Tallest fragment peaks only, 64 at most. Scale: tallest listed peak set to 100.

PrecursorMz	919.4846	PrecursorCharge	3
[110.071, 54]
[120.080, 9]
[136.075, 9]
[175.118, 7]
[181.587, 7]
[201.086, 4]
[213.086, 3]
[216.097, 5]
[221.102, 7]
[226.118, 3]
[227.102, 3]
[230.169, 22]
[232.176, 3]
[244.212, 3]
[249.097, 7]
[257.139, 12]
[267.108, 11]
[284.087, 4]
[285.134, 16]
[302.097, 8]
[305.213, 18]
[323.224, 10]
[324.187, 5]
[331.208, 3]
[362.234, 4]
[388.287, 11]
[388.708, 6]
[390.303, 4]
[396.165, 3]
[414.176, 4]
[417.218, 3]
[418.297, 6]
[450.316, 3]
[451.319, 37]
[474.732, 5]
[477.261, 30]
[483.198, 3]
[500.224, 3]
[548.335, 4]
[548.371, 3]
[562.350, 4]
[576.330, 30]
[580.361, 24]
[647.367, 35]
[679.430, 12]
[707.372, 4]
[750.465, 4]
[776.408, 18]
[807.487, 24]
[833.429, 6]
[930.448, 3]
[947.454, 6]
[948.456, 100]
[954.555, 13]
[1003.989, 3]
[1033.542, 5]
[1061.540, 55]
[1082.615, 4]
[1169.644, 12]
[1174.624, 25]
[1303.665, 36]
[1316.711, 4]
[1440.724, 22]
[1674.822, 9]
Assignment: [+304.2071]-GDVAEGDLIEHFSQFGAVEK[+304.2071]
Posterior probability: 99%
Alternative assignments: nothing close
Monoisotopic mass: 2755.4314 Da
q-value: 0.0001
Protein match: Heterogeneous nuclear ribonucleoprotein A0 (Hnrnpa0, Q9CX86)
Residues: 107-126
Species: Mus musculus
Neutral mass: 2755.432 Da
Annotation:
[110.071, 54] [immonium H]
[120.080, 9] [immonium F]
[136.075, 9] [none]
[175.118, 7] [none]
[181.587, 7] [none]
[201.086, 4] [int AE]
[213.086, 3] [none]
[216.097, 5] [int SQ]
[221.102, 7] [none]
[226.118, 3] [none]
[227.102, 3] [none]
[230.169, 22] [none]
[232.176, 3] [none]
[244.212, 3] [none]
[249.097, 7] [int EH-H2O]
[257.139, 12] [int HF-CO]
[267.108, 11] [int EH]
[284.087, 4] [int EGD-H2O]
[285.134, 16] [int HF]
[302.097, 8] [int EGD]
[305.213, 18] [intact tag]
[323.224, 10] [none]
[324.187, 5] [none]
[331.208, 3] [none]
[362.234, 4] [b1]
[388.287, 11] [none]
[388.708, 6] [none]
[390.303, 4] [none]
[396.165, 3] [int EHF-H2O]
[414.176, 4] [int EHF]
[417.218, 3] [none]
[418.297, 6] [none]
[450.316, 3] [none]
[451.319, 37] [y1]
[474.732, 5] [none]
[477.261, 30] [b2]
[483.198, 3] [none]
[500.224, 3] [int HFSQ]
[548.335, 4] [a3]
[548.371, 3] [none]
[562.350, 4] [y2-H2O]
[576.330, 30] [b3]
[580.361, 24] [y2]
[647.367, 35] [b4]
[679.430, 12] [y3]
[707.372, 4] [none]
[750.465, 4] [y4]
[776.408, 18] [b5]
[807.487, 24] [y5]
[833.429, 6] [b6]
[930.448, 3] [b7-H2O]
[947.454, 6] [none]
[948.456, 100] [b7]
[954.555, 13] [y6]
[1003.989, 3] [b16++]
[1033.542, 5] [a8]
[1061.540, 55] [b8]
[1082.615, 4] [y7]
[1169.644, 12] [y8]
[1174.624, 25] [b9]
[1303.665, 36] [b10]
[1316.711, 4] [y9]
[1440.724, 22] [b11]
[1674.822, 9] [b13]

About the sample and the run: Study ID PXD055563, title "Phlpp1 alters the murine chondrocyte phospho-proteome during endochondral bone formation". Organism(s): Mus musculus. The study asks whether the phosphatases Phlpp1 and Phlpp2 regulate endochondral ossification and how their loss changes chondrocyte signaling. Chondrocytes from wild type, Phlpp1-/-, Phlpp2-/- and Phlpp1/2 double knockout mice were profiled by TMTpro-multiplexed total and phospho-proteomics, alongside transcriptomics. Protease for the digest: trypsin. Instrument used: Orbitrap Fusion Lumos.